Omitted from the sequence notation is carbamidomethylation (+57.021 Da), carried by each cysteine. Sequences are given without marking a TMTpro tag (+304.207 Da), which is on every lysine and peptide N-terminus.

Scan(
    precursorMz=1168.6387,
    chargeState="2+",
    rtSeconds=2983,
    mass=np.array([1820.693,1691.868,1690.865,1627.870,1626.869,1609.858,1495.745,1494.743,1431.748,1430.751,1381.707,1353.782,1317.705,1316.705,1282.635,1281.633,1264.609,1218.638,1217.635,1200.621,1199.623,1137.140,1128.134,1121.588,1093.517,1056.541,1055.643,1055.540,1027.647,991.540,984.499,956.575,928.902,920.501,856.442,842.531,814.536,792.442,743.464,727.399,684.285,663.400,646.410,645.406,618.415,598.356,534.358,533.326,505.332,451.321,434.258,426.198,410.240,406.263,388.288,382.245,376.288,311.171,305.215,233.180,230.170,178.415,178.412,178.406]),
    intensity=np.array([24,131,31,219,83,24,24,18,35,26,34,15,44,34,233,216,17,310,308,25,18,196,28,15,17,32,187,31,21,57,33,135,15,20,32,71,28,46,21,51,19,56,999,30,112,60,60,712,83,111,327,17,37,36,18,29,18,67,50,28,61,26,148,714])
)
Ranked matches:
#1 EVIPVNVPEAQEEM[Oxidation]K, near certain, 99%
Explained intensity: 73% | Protein: Bifunctional glutamate/proline--tRNA ligase (EPRS1, P07814) | Location: 514-528
Peaks accounted for: 305.215: whole tag | 311.171: int(PVN) | 406.263: a1 | 410.240: int(PVNV) | 426.198: int(PEAQ) | 434.258: b1 | 451.321: y1 | 505.332: a2 | 533.326: b2 | 534.358: y2-CH4SO | 598.356: y2 | 618.415: a3 | 646.410: b3 | 663.400: y3-CH4SO | 684.285: int(PEAQEE) | 727.399: y3 | 743.464: b4 | 792.442: y4-CH4SO | 814.536: a5 | 842.531: b5 | 856.442: y4 | 920.501: y5-CH4SO | 956.575: b6 | 984.499: y5 | 991.540: y6-CH4SO | 1027.647: a7 | 1055.540: y6 | 1055.643: b7 | 1056.541: y6 isotope | 1217.635: y8-CH4SO | 1218.638: y8-CH4SO isotope | 1264.609: y8-NH3 | 1281.633: y8 | 1282.635: y8 isotope | 1316.705: y9-CH4SO | 1317.705: y9-CH4SO isotope | 1430.751: y10-CH4SO | 1431.748: y10-CH4SO isotope | 1494.743: y10 | 1495.745: y10 isotope | 1626.869: y12-CH4SO | 1690.865: y12

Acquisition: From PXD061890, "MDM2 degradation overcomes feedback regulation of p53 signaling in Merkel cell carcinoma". Sample from Homo sapiens. Protein digestion was performed with trypsin. Run on Orbitrap Fusion Lumos, fragmented with HCD.